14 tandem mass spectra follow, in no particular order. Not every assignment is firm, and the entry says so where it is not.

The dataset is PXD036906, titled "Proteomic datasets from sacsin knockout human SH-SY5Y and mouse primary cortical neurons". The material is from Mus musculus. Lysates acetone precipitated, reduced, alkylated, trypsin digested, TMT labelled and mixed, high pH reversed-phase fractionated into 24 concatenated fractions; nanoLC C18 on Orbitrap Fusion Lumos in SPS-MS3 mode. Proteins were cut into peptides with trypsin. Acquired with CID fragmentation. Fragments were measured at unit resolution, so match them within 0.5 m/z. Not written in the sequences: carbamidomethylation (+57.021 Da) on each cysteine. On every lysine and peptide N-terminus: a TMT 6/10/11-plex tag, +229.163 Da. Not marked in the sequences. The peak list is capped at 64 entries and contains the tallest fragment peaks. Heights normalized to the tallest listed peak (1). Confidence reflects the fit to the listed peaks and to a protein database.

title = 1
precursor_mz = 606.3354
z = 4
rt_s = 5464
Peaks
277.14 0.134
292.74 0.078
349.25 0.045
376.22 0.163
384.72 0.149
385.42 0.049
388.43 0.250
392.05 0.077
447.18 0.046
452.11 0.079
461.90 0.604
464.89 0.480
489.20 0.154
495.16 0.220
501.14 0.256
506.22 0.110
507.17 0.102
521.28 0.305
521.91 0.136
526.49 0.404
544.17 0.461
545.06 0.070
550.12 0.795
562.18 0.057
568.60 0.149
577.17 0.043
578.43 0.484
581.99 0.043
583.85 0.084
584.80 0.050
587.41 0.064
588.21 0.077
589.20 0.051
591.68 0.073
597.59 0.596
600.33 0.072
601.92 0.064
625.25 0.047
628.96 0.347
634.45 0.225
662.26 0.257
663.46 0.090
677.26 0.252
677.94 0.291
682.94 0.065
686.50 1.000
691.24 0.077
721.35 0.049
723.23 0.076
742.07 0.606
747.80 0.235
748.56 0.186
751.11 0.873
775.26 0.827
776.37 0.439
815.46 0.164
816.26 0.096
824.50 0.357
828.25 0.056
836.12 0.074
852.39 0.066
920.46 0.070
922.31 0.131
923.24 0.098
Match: none found

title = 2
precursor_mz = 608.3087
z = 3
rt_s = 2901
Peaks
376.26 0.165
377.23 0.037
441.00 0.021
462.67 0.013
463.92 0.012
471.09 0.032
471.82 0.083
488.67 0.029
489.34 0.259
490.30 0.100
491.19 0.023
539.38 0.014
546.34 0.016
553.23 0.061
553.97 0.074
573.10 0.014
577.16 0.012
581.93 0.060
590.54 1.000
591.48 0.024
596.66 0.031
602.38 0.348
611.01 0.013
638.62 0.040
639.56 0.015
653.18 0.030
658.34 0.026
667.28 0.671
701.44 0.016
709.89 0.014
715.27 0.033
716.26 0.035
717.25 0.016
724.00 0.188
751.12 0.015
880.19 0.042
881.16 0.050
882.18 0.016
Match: unknown

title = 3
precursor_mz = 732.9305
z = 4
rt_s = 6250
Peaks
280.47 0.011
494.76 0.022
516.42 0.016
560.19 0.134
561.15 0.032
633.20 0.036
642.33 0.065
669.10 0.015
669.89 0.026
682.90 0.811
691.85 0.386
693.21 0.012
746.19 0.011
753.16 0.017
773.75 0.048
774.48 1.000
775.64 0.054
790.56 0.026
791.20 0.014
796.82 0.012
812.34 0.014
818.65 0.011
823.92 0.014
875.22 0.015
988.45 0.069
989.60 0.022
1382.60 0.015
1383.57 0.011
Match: LQHM[+15.9949]ILADDVKAMLTELRK - 0.70; else something unlisted - 0.30
Labelled peaks:
mz,ion
494.76,y6^2+
560.19,y7^2+
691.85,b10^2+
774.48,y4 or y9^2+
988.45,y6
989.60,y6 13C

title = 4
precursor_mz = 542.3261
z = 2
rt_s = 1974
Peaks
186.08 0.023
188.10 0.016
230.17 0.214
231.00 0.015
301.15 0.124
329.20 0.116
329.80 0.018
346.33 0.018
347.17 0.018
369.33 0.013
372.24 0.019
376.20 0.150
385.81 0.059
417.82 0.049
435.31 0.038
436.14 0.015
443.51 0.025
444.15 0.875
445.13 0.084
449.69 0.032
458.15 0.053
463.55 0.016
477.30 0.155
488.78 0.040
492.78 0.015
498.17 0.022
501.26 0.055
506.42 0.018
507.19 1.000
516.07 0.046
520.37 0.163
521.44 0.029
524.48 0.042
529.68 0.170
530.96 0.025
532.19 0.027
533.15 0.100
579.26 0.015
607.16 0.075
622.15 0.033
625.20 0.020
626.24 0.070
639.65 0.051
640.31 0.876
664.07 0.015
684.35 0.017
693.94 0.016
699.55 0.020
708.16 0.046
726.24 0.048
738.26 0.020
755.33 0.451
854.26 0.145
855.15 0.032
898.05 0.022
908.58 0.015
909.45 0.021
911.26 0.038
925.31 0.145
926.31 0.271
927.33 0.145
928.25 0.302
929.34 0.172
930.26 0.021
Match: unassigned

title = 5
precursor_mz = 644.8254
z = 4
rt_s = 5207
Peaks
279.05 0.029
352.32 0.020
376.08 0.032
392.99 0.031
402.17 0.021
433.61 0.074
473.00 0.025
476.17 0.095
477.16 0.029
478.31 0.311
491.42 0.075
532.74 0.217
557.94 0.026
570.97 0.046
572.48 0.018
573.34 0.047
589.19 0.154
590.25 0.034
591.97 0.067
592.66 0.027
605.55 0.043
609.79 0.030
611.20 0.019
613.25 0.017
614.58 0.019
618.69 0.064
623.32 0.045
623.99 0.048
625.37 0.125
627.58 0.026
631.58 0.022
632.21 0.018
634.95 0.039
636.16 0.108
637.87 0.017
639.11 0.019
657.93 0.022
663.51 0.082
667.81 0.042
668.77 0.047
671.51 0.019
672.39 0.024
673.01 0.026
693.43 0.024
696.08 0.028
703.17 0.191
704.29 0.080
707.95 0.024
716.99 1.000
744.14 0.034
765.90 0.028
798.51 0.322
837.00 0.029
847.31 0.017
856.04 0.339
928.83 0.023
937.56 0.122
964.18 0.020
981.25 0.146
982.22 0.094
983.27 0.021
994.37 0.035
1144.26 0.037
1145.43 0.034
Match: unknown

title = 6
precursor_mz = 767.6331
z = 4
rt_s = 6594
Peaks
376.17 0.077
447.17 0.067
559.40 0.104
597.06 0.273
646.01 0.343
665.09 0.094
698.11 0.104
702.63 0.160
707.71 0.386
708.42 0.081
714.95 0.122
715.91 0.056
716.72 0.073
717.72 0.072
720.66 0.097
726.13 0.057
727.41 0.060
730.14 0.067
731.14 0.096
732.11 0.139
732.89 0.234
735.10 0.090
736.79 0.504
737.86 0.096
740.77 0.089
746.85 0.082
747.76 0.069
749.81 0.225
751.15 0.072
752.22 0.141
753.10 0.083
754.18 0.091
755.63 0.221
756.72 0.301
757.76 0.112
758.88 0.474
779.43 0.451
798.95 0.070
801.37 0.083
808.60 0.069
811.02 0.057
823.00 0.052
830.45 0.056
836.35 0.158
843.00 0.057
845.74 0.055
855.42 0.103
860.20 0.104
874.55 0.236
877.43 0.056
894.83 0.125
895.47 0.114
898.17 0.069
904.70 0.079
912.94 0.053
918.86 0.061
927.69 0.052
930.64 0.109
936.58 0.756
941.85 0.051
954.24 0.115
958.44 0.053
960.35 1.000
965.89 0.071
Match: no confident match

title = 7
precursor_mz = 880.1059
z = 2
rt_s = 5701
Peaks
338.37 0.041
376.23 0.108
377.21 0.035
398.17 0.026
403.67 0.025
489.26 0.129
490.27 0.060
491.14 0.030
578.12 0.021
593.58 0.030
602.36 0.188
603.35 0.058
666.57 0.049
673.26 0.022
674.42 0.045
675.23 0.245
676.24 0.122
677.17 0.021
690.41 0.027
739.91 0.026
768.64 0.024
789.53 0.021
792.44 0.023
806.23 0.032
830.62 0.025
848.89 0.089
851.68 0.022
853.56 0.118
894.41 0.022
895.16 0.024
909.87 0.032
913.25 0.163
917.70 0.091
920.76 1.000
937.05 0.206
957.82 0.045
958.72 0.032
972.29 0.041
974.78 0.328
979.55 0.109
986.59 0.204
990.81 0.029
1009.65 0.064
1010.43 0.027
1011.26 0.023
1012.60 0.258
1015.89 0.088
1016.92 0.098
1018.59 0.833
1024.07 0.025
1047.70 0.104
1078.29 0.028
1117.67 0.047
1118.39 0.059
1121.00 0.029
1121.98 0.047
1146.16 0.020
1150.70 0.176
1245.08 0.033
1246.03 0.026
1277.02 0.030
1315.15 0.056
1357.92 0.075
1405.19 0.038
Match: none found

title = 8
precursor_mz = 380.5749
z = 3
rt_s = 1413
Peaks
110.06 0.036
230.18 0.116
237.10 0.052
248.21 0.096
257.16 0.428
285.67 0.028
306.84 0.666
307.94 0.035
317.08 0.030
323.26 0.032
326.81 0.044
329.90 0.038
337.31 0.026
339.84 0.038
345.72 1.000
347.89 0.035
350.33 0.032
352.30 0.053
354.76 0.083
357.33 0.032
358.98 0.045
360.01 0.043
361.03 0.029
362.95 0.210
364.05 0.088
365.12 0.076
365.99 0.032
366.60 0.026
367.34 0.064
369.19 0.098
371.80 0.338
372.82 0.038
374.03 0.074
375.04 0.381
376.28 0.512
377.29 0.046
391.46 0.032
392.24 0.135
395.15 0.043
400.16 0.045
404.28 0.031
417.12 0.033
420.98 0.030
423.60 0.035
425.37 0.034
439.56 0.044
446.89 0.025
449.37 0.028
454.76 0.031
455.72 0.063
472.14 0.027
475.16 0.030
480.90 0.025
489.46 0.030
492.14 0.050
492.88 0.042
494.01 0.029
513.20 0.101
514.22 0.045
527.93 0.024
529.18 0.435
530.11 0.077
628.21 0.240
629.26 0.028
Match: unidentified

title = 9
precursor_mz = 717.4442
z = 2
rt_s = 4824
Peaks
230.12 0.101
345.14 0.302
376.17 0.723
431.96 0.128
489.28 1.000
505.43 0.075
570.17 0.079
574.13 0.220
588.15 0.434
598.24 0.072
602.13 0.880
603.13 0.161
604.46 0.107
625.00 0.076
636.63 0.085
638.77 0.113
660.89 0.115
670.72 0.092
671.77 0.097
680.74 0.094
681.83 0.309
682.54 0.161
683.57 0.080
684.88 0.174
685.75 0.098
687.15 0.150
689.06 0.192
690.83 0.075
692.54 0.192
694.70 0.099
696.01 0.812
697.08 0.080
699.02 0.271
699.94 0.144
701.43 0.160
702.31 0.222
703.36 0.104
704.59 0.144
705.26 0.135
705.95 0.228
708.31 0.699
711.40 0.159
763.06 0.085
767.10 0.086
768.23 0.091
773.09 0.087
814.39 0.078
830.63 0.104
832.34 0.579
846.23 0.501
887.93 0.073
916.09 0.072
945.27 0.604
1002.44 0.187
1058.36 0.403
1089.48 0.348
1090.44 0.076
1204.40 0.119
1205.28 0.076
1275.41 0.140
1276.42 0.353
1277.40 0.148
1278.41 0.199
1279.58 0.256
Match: DSGILMVLK - 0.75; else something unlisted - 0.25
Labelled peaks:
mz,ion
345.14,b1
376.17,y1
431.96,b2
489.28,y2
570.17,y3-18
588.15,y3
602.13,b4
603.13,b4 13C
702.31,y4-17
703.36,y4-17 13C
708.31,precursor-18^2+
814.39,y5-18
832.34,y5
846.23,b6
945.27,y6 or b7
1002.44,y7
1058.36,b8
1089.48,y8
1090.44,y8 13C

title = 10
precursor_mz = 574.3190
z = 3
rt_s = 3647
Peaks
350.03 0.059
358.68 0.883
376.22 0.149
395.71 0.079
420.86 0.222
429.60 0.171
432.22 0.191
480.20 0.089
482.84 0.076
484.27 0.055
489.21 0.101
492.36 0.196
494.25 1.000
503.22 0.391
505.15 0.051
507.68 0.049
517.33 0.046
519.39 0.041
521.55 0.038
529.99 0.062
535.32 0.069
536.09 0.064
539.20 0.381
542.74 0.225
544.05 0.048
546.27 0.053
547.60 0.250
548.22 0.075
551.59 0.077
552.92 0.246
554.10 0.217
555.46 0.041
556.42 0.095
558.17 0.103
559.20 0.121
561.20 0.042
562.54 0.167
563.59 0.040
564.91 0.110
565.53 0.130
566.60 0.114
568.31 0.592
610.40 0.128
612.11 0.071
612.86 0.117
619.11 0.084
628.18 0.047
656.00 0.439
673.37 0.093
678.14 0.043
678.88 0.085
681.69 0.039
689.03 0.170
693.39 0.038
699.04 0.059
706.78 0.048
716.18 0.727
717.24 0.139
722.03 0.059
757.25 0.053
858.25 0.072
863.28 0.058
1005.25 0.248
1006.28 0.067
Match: HTAFATFPNEK - 0.90
Chemical formula: C74[13C]8H123N17[15N]2O21 | Bond coverage: 7 of 10 | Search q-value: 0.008 | Source protein: RNA-binding region-containing protein 3 (Rnpc3, Q3UZ01) | Location: 66-76 | Order not shown by the fragments: H1-A3, F4-A5
Labelled peaks:
mz,ion
358.68,y4^2+
376.22,y1
420.86,b6-18^2+
429.60,b6^2+
432.22,y5^2+
482.84,y6^2+
494.25,b7-18^2+
503.22,b7^2+
505.15,y2
539.20,b3
542.74,b8-18^2+
568.31,precursor-18^3+
619.11,y3
673.37,b10^2+
716.18,y4
717.24,y4 13C
757.25,b5
858.25,b6
863.28,y5
1005.25,b7
1006.28,b7 13C

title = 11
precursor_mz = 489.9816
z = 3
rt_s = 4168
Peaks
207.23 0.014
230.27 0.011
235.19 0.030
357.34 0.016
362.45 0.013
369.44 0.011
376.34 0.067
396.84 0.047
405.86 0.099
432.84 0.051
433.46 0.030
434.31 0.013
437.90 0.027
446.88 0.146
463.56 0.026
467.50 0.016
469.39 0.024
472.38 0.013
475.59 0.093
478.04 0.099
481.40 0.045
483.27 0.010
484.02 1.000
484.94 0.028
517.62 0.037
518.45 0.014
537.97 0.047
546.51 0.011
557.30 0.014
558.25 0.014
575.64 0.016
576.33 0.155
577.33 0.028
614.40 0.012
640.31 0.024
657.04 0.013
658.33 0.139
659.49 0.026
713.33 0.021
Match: LTLTPHSLK - 0.70; else something unlisted - 0.30
Labelled peaks:
mz,ion
376.34,y1
405.86,y5^2+
446.88,b6^2+
481.40,b7-18^2+
484.02,precursor-18^3+
576.33,y3
577.33,y3 13C
640.31,b4-18
658.33,b4
659.49,b4 13C
713.33,y4

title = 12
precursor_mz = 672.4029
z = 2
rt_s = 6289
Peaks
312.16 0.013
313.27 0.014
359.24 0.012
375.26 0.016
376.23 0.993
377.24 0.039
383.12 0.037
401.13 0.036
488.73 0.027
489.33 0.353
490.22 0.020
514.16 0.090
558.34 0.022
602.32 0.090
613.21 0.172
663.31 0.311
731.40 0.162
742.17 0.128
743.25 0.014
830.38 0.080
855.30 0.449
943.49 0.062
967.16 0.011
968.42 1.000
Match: no peptide assigned

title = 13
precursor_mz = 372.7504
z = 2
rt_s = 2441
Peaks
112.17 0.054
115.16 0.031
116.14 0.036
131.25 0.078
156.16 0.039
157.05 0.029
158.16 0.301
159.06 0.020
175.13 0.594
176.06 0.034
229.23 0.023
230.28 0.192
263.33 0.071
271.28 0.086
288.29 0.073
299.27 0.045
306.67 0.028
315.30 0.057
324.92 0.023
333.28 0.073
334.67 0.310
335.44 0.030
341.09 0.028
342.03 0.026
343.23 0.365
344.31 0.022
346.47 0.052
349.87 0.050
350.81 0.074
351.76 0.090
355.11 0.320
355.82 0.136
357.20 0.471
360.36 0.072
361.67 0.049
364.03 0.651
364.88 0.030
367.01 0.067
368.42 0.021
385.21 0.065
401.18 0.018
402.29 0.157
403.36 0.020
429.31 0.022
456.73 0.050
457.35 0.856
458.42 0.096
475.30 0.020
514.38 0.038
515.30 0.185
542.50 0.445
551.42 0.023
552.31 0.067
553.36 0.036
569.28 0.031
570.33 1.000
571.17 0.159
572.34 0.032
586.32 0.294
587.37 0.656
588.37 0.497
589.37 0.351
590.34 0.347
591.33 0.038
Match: unassigned

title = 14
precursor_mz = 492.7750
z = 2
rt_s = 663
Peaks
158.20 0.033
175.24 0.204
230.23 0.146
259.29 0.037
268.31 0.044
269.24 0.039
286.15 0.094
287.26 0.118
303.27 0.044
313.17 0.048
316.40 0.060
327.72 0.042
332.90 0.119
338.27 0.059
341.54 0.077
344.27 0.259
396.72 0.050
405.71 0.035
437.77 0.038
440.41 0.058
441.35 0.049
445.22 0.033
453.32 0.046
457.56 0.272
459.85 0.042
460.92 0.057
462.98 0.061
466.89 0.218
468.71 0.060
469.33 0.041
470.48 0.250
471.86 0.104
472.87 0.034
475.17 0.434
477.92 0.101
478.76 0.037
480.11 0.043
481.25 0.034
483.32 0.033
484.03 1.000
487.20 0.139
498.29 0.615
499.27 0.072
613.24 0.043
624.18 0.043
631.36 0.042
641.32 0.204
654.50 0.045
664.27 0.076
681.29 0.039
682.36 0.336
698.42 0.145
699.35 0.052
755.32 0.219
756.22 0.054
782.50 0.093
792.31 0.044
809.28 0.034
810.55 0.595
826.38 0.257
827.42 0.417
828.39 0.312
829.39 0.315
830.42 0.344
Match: GGPGPSQR - 0.85; else something unlisted - 0.15
Chemical formula: C38[13C]4H70N13[15N]O13 | Bond coverage: 5 of 7 | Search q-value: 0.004 | Source protein: pre-mRNA 3' end processing protein WDR33 (Wdr33, Q8K4P0) | Location: 1257-1264 | Order not shown by the fragments: P3-G4, P5-S6
Labelled peaks:
mz,ion
158.20,y1-17
175.24,y1
259.29,a1
286.15,y2-17
287.26,b1
303.27,y2
316.40,a2
344.27,b2
469.33,y4-18
484.03,precursor-18^2+
487.20,y4
498.29,b4
499.27,b4 13C
641.32,y6
681.29,y7-17
682.36,b6
698.42,y7
699.35,y7 13C
782.50,a7
810.55,b7